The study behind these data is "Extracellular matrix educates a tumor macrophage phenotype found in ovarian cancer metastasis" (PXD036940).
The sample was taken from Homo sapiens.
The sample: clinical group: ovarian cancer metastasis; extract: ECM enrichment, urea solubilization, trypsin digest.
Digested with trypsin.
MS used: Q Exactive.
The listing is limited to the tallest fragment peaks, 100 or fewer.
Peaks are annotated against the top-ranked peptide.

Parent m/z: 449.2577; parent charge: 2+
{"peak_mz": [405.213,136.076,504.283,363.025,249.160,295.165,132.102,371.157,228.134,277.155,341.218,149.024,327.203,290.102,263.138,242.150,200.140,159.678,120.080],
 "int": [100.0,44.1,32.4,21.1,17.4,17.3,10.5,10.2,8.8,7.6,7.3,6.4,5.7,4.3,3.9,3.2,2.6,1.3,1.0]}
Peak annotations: y1 = 132.102, Imm-Y = 136.076, QV-CO internal = 200.140, QV internal = 228.134, IQ internal = 242.150, a2 = 249.160, VY internal = 263.138, b2 = 277.155, y2 = 295.165, QVV internal = 327.203, IQV internal = 341.218, b3 = 405.213, b4 = 504.283
ID: YIQVVYL (secure, 98%)
PTMs: none; Elemental formula: C45H68N8O11; Share of listed intensity explained: 85%; Cleavages seen: 5 of 6; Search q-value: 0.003; Order not shown by the fragments: Y1-I2